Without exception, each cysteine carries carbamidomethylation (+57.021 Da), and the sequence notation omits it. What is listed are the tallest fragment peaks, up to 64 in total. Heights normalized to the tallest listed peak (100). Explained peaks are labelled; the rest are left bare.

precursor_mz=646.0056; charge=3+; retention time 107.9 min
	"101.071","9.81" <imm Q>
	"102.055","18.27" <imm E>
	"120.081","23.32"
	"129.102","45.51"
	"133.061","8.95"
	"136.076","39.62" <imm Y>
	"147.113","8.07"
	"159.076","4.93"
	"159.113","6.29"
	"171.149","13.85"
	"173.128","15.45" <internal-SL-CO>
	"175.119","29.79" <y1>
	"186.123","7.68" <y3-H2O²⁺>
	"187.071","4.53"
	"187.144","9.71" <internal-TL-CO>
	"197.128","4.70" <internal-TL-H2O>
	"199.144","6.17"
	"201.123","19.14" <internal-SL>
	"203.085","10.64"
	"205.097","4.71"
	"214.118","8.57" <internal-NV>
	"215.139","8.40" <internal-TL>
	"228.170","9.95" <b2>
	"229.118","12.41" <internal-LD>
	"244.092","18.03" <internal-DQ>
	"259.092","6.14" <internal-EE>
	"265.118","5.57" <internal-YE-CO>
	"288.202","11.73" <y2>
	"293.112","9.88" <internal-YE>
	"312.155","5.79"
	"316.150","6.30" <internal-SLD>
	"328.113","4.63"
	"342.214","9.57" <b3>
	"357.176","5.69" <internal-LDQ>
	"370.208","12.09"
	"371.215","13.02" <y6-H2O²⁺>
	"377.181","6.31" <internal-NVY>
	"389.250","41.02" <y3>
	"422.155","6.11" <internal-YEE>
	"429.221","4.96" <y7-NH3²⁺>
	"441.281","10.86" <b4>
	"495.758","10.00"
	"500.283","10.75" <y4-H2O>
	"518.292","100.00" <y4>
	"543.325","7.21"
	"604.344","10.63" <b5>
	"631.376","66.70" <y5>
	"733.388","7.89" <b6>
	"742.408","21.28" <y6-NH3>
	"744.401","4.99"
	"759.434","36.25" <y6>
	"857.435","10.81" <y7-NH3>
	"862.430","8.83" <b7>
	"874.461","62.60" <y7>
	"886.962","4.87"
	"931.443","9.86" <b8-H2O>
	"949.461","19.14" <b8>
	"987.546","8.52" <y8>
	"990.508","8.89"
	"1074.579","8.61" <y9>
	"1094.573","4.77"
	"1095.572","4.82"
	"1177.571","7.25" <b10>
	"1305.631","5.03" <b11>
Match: VKNVYEESLDQLETLR (prob. 98%)
Chemical formula: C84H138N22O30
Monoisotopic mass: 1934.9949 Da
Mass error: +0.0 ppm
Explained intensity: 78%
Backbone bonds with an ion: 14 of 15
Precursor neutral mass: 1934.995 Da

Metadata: The sample originates from Homo sapiens. Sample details: method: strong cation exchange fractionation; extract: strong cation exchange peptide fraction; fraction: SCX fraction 5. Digestion: trypsin. Peptide fragmentation: HCD.